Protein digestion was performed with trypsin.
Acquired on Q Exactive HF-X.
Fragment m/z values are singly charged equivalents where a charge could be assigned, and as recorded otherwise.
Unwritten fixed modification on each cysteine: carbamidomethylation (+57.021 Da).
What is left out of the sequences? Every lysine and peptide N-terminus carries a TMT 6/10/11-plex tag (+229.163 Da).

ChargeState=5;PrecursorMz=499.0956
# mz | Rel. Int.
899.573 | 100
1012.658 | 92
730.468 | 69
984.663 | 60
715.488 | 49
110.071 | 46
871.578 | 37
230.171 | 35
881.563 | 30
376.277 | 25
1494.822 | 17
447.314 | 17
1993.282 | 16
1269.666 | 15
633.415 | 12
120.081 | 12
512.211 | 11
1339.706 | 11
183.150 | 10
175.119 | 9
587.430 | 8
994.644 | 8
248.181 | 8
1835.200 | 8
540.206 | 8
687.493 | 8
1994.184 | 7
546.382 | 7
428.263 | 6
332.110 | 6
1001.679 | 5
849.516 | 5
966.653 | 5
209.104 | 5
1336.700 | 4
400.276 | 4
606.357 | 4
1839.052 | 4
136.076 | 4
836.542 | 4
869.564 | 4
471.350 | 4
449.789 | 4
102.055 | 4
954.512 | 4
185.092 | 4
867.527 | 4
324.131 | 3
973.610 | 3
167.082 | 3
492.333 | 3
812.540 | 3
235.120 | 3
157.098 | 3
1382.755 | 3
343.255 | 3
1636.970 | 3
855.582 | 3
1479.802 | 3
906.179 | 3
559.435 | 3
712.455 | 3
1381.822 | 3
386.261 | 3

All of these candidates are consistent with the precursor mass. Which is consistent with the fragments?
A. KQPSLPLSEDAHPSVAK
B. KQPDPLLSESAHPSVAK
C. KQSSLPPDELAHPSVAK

A: KQPSLPLSEDAHPSVAK. The counts of b and y ions that match are 14 for A, 9 for B and 8 for C.

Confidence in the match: 99%
Marked peaks: 102.055 imm E, 110.071 imm H, 157.098 PS-CO internal, 167.082 PS-H2O internal, 185.092 PS internal, 209.104 AH internal, 230.171 tag ion, 235.120 HP internal, 324.131 DAH internal, 332.110 SED internal, 376.277 y1, 447.314 y2, 546.382 y3, 559.435 a1, 587.430 b1, 633.415 y4, 687.493 a2, 712.455 y5-H2O, 715.488 b2, 730.468 y5, 812.540 b3, 849.516 y6-H2O, 867.527 y6, 871.578 a4, 881.563 b4-H2O, 899.573 b4, 984.663 a5, 994.644 b5-H2O, 1012.658 b5, 1269.666 y10, 1382.755 y11, 1479.802 y12